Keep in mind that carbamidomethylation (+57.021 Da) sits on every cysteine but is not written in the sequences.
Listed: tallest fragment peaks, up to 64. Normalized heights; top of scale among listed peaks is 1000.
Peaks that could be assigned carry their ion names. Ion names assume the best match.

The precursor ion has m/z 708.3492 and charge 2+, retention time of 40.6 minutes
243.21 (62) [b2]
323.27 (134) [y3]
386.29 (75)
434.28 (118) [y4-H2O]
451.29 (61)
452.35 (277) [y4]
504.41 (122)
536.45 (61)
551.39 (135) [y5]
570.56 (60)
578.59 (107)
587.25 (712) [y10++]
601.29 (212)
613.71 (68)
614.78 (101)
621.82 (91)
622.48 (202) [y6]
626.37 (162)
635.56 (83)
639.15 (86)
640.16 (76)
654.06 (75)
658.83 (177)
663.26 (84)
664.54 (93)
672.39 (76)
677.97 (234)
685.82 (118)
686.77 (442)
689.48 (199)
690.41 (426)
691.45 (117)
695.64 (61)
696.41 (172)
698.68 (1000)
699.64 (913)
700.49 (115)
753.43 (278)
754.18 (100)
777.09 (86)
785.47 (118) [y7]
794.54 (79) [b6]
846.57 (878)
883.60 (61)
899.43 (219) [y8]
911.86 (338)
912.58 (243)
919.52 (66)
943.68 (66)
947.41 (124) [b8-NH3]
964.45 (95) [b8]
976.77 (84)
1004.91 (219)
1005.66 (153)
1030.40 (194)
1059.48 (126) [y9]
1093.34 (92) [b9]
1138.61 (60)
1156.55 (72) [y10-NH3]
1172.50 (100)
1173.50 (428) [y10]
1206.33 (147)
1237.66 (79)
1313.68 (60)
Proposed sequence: LENCNYAVELGK(+6) 95%
Mods: a heavy SILAC label on K12; Monoisotopic mass: 1414.6858 Da; Mass error: -1.4 ppm; Bonds covered: 8 of 11; Neutral mass: 1414.684 Da

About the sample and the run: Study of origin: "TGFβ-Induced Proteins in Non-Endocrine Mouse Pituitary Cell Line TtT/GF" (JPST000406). The sample was prepared from Mus musculus. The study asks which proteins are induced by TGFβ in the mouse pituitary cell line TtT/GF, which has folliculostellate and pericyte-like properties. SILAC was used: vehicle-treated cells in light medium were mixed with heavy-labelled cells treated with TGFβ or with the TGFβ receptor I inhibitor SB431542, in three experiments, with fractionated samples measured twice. The digesting enzyme was trypsin. Spectrometer: LTQ Orbitrap. Fragment masses are of low resolution, good to about 0.5 m/z.